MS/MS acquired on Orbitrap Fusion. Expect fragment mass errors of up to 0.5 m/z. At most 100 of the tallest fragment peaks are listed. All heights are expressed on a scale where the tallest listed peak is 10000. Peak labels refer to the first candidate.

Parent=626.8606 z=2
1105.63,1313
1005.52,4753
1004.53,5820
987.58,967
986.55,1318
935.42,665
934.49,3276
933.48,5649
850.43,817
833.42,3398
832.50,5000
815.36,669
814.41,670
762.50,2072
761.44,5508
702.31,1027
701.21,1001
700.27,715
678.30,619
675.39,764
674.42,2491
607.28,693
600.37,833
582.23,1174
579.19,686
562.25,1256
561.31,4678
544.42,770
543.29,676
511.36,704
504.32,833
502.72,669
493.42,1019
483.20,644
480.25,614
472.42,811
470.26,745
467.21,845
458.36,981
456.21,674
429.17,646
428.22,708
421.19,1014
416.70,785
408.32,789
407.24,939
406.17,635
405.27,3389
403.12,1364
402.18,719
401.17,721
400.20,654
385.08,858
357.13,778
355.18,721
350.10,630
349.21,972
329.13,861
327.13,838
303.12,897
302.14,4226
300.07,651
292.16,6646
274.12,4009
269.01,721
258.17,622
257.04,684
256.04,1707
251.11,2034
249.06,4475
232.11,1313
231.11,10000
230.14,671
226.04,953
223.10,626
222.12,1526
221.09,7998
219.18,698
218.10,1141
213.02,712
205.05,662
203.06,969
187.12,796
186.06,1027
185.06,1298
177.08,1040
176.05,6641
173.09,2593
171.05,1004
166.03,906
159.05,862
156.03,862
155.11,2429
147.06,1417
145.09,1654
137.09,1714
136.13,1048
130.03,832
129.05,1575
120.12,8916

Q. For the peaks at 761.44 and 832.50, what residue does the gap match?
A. The spacing of 71.06 matches alanine (A), whose residue mass is 71.04.

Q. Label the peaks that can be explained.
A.
155.11: y1
405.27: y3
504.32: y4
561.31: y5
674.42: y6
761.44: y7
832.50: y8
416.70: y8++
933.48: y9
467.21: y9++
1004.53: y10
1105.63: y11
249.06: b2
421.19: b4
579.19: b6
137.09: y1-H2O
274.12: y2-H2O
543.29: y5-H2O
814.41: y8-H2O
986.55: y10-H2O
231.11: b2-H2O
302.14: b3-H2O
403.12: b4-H2O
221.09: a2
292.16: y2 or a3
406.17: y3 M+1
562.25: y5 M+1
675.39: y6 M+1
762.50: y7 M+1
833.42: y8 M+1
934.49: y9 M+1
1005.52: y10 M+1

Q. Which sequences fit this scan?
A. FTATASLGVIHK(+8), probability 99%

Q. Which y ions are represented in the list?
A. y1, y3, y4, y5, y6, y7, y8, y9, y10 and y11.

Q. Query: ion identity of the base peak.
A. What appears at m/z 231.11 is b2-H2O, namely the first 2 residues (FT), charge 1+ after loss of water.

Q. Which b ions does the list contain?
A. b2, b4 and b6.